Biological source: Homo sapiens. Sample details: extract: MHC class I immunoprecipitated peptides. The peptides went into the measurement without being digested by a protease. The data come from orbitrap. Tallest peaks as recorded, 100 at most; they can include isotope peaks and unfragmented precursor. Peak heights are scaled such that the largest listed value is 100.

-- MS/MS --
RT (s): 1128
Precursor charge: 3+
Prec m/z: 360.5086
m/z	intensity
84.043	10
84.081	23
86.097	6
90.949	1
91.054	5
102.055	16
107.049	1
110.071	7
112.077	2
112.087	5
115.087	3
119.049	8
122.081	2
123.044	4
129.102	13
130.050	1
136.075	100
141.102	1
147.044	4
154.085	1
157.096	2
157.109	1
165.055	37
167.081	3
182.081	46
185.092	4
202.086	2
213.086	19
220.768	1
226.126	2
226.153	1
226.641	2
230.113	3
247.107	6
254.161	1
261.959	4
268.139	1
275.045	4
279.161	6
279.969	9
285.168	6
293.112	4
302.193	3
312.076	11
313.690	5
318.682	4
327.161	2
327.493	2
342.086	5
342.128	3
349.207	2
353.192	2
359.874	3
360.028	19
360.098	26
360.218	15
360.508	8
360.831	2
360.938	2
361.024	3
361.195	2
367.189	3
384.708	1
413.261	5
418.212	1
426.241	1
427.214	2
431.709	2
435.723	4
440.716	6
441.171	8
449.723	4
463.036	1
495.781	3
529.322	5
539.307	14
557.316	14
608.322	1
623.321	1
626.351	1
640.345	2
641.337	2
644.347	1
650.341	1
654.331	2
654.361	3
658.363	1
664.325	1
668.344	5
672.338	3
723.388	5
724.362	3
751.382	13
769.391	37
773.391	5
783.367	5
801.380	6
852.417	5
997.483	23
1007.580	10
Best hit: RQKGSPDEY (confidence 0.99)
Mods: none
Chemical formula: C45H70N14O17
Theoretical neutral mass: 1078.5043 Da
Bonds covered: 6 of 8
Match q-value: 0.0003
Source protein: E3 ubiquitin-protein ligase RNF168 (RNF168, Q8IYW5)
Organism: Homo sapiens
Measured neutral mass: 1078.504 Da
Stretches of unproven order: R1-Q2, G4-S5
Fragment assignments:
y1: 182.081
b2: 285.168
b3: 413.261
b5: 557.316
b5^2: 279.161
b6: 654.361
b7: 769.391
b8^2: 449.723
y2-H2O: 293.112
b2-NH3: 268.139
b4-H2O^2: 226.641
b5-H2O: 539.307
b6-H2O^2: 318.682
b7-H2O: 751.382
b8-H2O^2: 440.716
a5: 529.322
precursor^3: 360.508
int(SP-CO): 157.096
int(SP-H2O): 167.081
int(SP): 185.092
int(PD): 213.086
int(PDE): 342.128
K-NH3 immonium: 84.081
E immonium: 102.055
R-NH3 immonium: 112.087
Y immonium: 136.075